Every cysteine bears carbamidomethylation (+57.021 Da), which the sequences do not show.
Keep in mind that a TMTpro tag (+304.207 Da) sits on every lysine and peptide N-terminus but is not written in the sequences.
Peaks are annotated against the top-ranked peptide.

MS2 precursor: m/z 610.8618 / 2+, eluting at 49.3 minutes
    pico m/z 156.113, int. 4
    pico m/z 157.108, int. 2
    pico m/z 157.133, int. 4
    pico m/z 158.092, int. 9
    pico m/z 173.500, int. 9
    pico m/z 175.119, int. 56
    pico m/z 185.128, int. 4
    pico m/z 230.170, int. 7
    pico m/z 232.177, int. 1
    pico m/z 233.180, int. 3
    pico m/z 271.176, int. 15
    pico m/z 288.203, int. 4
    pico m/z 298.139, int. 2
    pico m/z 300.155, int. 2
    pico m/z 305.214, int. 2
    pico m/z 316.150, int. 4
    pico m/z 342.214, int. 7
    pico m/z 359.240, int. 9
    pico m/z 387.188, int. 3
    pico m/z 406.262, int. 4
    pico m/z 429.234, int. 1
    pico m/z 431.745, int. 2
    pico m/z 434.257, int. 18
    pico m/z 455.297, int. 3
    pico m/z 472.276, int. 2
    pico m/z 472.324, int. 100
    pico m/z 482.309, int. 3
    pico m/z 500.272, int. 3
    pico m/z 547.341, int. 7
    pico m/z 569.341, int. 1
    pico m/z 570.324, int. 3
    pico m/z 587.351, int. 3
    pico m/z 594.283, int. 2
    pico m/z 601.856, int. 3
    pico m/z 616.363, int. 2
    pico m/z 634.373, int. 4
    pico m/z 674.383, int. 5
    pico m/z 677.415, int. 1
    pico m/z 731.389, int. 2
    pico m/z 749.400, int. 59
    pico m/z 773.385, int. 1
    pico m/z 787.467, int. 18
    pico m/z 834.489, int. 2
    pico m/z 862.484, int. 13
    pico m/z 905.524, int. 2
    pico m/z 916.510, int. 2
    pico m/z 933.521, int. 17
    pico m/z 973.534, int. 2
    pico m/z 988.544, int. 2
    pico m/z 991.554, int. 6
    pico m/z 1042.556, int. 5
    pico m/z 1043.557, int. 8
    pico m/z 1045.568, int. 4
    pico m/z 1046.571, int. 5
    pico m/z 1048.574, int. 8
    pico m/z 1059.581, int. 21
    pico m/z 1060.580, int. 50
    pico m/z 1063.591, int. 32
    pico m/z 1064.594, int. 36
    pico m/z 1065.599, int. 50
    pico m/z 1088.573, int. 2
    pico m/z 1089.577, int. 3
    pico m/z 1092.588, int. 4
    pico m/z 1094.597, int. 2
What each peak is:
| m/z | ion |
|---|---|
| 175.119 | y1+ |
| 288.203 | y2+ |
| 359.240 | y3+ |
| 472.324 | y4+ |
| 587.351 | y5+ |
| 674.383 | y6+ |
| 787.467 | y7+ |
| 434.257 | b1+ |
| 547.341 | b2+ |
| 634.373 | b3+ |
| 749.400 | b4+ |
| 862.484 | b5+ |
| 933.521 | b6+ |
| 157.108 | y1-H2O+ |
| 158.092 | y1-NH3+ |
| 271.176 | y2-NH3+ |
| 342.214 | y3-NH3+ |
| 455.297 | y4-NH3+ |
| 569.341 | y5-H2O+ |
| 570.324 | y5-NH3+ |
| 616.363 | b3-H2O+ |
| 731.389 | b4-H2O+ |
| 406.262 | a1+ |
| 834.489 | a5+ |
| 905.524 | a6+ |
| 601.856 | precursor-H2O++ |
| 157.133 | internal IA-CO |
| 185.128 | internal IA |
| 298.139 | internal LSD-H2O |
| 300.155 | internal DIA |
| 316.150 | internal LSD |
| 387.188 | internal SDIA |
| 429.234 | internal LSDI |
| 305.214 | tag ion |
Likeliest peptide: ELSDIALR (confident, 99%)
Mods: only the fixed ones
Calculated monoisotopic mass: 1219.7097 Da
Precursor mass error: -0.5 ppm
Matched intensity: 58%
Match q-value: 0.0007
Source protein: Fructose-bisphosphate aldolase C (Aldoc, P09117)
Species: Rattus norvegicus
Observed mass: 1219.709 Da
Order not fixed by the main ion series: none

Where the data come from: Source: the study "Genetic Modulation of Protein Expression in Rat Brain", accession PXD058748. The sample analysed here came from Rattus norvegicus. Sample details: material: whole brain. The digesting enzyme was trypsin. Instrument: Orbitrap Fusion, HCD.